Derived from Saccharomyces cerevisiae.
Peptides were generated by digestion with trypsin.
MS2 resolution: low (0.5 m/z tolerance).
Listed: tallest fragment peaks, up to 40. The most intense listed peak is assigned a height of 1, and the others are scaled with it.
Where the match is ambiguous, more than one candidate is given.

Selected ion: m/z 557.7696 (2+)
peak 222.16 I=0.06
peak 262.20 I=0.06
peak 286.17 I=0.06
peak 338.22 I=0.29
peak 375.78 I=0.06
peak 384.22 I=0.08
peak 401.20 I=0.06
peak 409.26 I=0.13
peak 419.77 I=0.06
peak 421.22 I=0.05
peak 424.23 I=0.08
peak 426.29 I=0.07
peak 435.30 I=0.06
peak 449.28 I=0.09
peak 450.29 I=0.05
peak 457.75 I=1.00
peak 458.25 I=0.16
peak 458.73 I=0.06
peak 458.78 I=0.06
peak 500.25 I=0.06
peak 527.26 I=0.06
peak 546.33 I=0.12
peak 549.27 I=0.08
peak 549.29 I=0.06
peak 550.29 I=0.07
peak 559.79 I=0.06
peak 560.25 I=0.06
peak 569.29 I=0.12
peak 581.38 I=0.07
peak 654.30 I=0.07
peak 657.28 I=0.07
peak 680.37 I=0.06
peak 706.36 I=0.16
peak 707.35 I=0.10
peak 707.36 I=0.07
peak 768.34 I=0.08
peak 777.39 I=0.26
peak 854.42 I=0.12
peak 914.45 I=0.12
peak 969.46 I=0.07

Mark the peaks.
[(338.22, "b3"), (409.26, "b4"), (449.28, "y4"), (457.75, "y8++"), (546.33, "y5"), (569.29, "b5"), (706.36, "y6"), (777.39, "y7"), (854.42, "b8"), (914.45, "y8")]

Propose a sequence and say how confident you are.
SIHAC(+57.02)PTSNK
P(correct): 99%